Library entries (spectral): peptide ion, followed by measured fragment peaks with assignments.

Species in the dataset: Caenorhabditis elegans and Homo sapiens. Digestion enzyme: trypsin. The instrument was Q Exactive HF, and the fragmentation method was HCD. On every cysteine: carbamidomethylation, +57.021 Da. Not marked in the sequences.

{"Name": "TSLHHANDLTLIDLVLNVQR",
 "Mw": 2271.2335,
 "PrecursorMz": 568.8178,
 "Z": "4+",
 "masses": [536.762, 629.373, 516.290, 545.767, 438.702, 716.367, 593.304, 728.443, 602.309, 1072.516, 495.243, 175.119, 402.246, 286.151, 989.476, 481.248, 303.178, 228.135, 1090.534, 229.118, 342.206, 215.139, 201.124, 185.165, 1203.610, 876.404, 499.261, 187.144, 612.348, 528.254, 527.259, 956.551, 523.757, 841.520, 486.240, 443.248, 327.202, 199.180, 579.302, 213.160],
 "heights": [999, 979, 687, 545, 376, 350, 344, 295, 287, 234, 222, 202, 175, 147, 139, 129, 122, 117, 108, 107, 103, 100, 99, 98, 96, 96, 95, 88, 83, 80, 80, 80, 78, 75, 70, 70, 69, 68, 59, 53],
 "label": ["b10-H2O^2", "y5", "y4", "b10^2", "b8^2", "b13^2", "b11-H2O^2", "y6", "b11^2", "b10-H2O", "b9^2", "y1", "y3", "y2-NH3", "b9", "", "y2", "int(LN)", "b10", "int(DL)", "", "int(LT)", "int(SL)", "int(LV-CO)", "b11", "b8", "y4-NH3", "int(LT-CO)", "y5-NH3", "", "", "y8", "", "y7", "b9-H2O^2", "int(DLTL)", "int(VLN)", "", "", "int(LV)"]}
Match probability: 99%

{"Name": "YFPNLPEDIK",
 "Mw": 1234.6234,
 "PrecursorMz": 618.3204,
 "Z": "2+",
 "masses": [136.076, 283.144, 212.103, 601.319, 120.081, 86.097, 925.500, 260.197, 325.187, 342.129, 147.113, 463.254, 455.212, 714.405, 666.310, 828.448, 129.103, 157.134, 427.221, 1050.525, 130.087, 375.223, 185.128, 167.081, 184.108, 649.290, 311.137, 454.740, 101.071, 622.337, 175.119, 187.144, 779.393, 280.165, 102.055, 621.337, 811.420, 1121.563, 297.192, 583.307],
 "heights": [999, 876, 687, 667, 576, 430, 370, 357, 321, 298, 261, 198, 194, 185, 168, 156, 138, 103, 95, 91, 91, 80, 71, 68, 64, 64, 62, 60, 56, 56, 56, 48, 46, 44, 43, 40, 39, 38, 37, 36],
 "label": ["Imm-Y", "a2", "int(PN)", "y5", "Imm-F", "Imm-L/I", "y8", "y2", "int(PNL)", "int(PED)", "y1", "y8^2", "int(LPED)", "y6", "int(PNLPED)", "y7", "y1-H2O", "", "", "", "y1-NH3", "y3", "", "", "int(PN-CO)", "", "b2", "y8-NH3^2", "", "", "", "", "", "", "Imm-E", "", "y7-NH3", "", "", "y5-H2O"]}
Match probability: 99%